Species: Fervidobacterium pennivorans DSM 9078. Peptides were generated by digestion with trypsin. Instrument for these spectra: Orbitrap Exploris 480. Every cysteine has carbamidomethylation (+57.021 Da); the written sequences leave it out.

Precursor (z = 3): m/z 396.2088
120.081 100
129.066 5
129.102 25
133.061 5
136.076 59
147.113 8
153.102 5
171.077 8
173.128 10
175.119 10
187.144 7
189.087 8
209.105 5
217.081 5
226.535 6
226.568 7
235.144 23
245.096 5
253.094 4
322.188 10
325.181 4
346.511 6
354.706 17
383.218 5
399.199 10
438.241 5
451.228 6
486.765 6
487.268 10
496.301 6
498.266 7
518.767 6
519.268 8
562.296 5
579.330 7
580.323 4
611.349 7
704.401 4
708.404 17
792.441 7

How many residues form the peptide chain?
10 residues in total.

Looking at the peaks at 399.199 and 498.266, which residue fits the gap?
Spacing 99.067 -> valine (V), residue mass 99.068.

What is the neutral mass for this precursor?
First m/z − 1.00728, then × 3: 1185.605 Da.

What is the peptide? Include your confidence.
YVTDPLVHDK
Certainty: very high

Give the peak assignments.
- y1-H2O, 129.102
- immonium Y, 136.076
- y1, 147.113
- a2, 235.144
- y6^2+, 354.706
- y3, 399.199
- y4, 498.266
- int. PLVHD, 562.296
- y5, 611.349
- y6, 708.404